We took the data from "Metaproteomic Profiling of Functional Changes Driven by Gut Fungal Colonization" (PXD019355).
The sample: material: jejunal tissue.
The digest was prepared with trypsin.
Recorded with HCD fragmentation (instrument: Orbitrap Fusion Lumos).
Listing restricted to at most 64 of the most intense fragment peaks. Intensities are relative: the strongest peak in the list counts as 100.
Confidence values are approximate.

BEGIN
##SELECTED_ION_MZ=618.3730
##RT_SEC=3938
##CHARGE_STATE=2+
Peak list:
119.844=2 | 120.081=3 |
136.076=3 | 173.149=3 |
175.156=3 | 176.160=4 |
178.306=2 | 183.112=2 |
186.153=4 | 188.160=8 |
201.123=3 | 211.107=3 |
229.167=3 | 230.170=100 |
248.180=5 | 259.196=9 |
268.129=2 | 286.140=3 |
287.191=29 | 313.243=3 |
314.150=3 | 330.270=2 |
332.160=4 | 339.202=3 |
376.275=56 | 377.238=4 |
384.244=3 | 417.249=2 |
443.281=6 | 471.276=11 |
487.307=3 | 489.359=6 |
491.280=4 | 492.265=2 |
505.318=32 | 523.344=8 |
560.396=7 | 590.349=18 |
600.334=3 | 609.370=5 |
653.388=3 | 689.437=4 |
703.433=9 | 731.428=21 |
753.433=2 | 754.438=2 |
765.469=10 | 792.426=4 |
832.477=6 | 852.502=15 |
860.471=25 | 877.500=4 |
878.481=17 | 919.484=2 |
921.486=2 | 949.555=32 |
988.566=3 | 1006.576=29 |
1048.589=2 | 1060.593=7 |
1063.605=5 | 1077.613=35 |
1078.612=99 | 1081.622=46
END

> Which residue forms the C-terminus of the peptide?
K, that is, lysine.

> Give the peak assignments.
y1 +K(tmt)	376.275
y2 +E	505.318
y4 +FI	765.469
y5 +S	852.502
y6 +P	949.555
b1 +(tmt)-G	287.191
b2 +P	384.244
b3 +S	471.276
b5 +FI	731.428
b6 +E	860.471
y2-H2O	487.307
b4-H2O	600.334
a1	259.196
a3	443.281
a5	703.433
a6	832.477
parent-H2O++	609.370
int PSF-H2O	314.150
int PSF	332.160
imm(F)	120.081
whole tag	230.170

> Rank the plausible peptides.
{"(tmt)-GPSFIEK(tmt)": "probable"}